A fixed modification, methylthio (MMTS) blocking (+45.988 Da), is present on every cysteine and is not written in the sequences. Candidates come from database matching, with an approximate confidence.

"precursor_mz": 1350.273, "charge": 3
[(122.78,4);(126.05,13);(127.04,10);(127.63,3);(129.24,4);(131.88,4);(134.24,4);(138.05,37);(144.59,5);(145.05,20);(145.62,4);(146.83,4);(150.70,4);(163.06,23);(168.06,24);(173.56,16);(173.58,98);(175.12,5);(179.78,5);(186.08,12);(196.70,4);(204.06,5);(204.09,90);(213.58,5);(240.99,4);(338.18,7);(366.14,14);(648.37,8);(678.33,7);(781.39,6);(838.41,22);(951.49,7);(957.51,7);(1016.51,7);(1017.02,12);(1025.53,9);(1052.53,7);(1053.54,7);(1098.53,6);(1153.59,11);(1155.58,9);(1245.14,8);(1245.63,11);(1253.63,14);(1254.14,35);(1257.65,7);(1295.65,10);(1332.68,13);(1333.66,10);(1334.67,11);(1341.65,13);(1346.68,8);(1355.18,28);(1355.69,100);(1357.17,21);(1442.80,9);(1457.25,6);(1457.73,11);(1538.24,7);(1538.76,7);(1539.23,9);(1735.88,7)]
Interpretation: GLVMNYPHITN[Glycan:HexNAc2Hex7]LTTLGQSVEYR picked at isotope +2 (0.90)
Mods: an N-glycan of composition HexNAc2Hex7 on N11 | Molecular formula: C169H272N32O79S | Calculated monoisotopic mass: 4045.7971 Da | Intensity explained: 46% | Backbone bonds with an ion: 10 of 21 | Source protein: Carboxypeptidase D (Cpd, O89001)
Peak annotations:
mz,ion
138.05,oxonium HexNAc fragment
168.06,oxonium HexNAc-2H2O
175.12,y1
186.08,oxonium HexNAc-H2O
204.09,oxonium HexNAc
338.18,y2
366.14,oxonium HexHexNAc
678.33,b6
781.39,y6
838.41,y7
951.49,y8
1025.53,b9
1052.53,y9
1053.54,y18++
1153.59,y10
1253.63,Y0++
1355.18,Y1++
1355.69,Y1++ isotope
1538.76,b14-NH3

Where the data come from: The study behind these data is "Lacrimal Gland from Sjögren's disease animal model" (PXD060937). In terms of species, the sample is from Mus musculus. Sample conditions: material: lacrimal gland; strain: NOR/LtJ (NOD-derived); health: Sjögren's disease model (dry eye); time: 38 weeks of age; extract: urea lysate, S-Trap tryptic digest. Enzyme: trypsin. Fragmentation: HCD; instrument: Orbitrap Fusion ETD.